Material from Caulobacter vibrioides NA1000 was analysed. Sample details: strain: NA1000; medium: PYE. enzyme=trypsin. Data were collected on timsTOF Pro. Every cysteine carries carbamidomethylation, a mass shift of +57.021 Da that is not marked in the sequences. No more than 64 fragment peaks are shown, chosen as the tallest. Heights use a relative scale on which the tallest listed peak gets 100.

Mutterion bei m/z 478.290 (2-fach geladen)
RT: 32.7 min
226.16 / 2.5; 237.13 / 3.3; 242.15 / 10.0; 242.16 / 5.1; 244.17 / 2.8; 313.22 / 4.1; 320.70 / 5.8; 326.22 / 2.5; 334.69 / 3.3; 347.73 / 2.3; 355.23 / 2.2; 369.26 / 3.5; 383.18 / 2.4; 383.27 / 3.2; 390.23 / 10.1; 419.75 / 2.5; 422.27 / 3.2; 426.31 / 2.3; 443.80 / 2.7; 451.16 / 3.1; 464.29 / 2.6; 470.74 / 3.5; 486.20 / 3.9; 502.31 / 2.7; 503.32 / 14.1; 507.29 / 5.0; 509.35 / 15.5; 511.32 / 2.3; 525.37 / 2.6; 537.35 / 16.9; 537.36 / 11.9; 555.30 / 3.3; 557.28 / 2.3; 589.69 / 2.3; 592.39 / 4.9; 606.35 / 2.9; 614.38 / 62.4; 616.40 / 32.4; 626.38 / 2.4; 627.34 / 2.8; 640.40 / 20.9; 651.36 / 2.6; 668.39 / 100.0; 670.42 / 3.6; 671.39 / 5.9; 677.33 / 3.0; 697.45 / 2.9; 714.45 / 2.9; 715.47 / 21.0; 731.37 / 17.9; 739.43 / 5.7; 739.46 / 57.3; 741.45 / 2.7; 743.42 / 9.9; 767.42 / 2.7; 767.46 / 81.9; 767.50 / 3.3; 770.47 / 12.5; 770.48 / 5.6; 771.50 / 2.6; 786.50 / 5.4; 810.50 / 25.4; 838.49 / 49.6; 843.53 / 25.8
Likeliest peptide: LVRPAMVAV
Est. probability: 98%
Monoisotopic mass: 954.5685 Da
Intensity explained: 49%
Bond coverage: 6 of 8
Organism: Caulobacter vibrioides
Matched peaks: 668.39 b6, 767.46 b7, 739.46 a7, 838.49 b8, 810.50 a8, 537.35 b5, 509.35 a5, 743.42 y7, 369.26 b3, 334.69 b6 2+, 651.36 b6-NH3, 419.75 b8 2+